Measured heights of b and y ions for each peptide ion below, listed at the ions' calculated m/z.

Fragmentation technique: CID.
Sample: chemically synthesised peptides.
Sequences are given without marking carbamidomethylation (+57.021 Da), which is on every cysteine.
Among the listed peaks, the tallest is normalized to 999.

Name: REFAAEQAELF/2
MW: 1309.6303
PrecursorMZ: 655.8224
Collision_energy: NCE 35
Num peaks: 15
279.170 70 y2
408.213 20 y3
452.220 40 b8++
479.250 20 y4
504.257 20 b4
516.741 310 b9++
573.283 999 b10++
575.294 60 b5
607.309 40 y5
704.336 60 b6
736.351 30 y6
832.395 70 b7
903.432 60 b8
1032.474 290 b9
1145.559 40 b10

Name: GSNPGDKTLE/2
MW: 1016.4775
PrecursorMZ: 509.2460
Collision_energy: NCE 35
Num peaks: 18
148.060 65 y1
259.104 54 b3
261.145 65 y2
356.156 33 b4
362.192 22 y3
380.198 98 y7++
413.178 98 b5
435.719 391 b9++
437.219 727 y8++
480.735 22 y9++
528.205 76 b6
605.314 22 y5
656.300 33 b7
662.336 76 y6
757.348 119 b8
759.388 999 y7
870.432 793 b9
873.431 43 y8

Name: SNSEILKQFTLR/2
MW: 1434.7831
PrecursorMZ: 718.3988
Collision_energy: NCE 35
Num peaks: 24
288.203 250 y2
289.114 30 b3
389.251 589 y3
418.157 60 b4
453.282 60 y7++
509.824 10 y8++
524.277 20 b9++
531.241 90 b5
536.319 609 y4
574.345 20 y9++
574.801 30 b10++
617.861 40 y10++
631.343 310 b11++
644.325 30 b6
664.378 999 y5
674.883 130 y11++
772.420 430 b7
792.473 20 y6
900.479 240 b8
905.557 30 y7
1018.641 20 y8
1047.547 310 b9
1148.595 220 b10
1261.679 250 b11

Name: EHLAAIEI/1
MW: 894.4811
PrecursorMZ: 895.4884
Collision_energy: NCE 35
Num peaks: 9
267.109 20 b2
380.193 120 b3
451.230 70 b4
516.303 30 y5
522.267 340 b5
629.387 90 y6
635.351 999 b6
764.394 849 b7
766.446 20 y7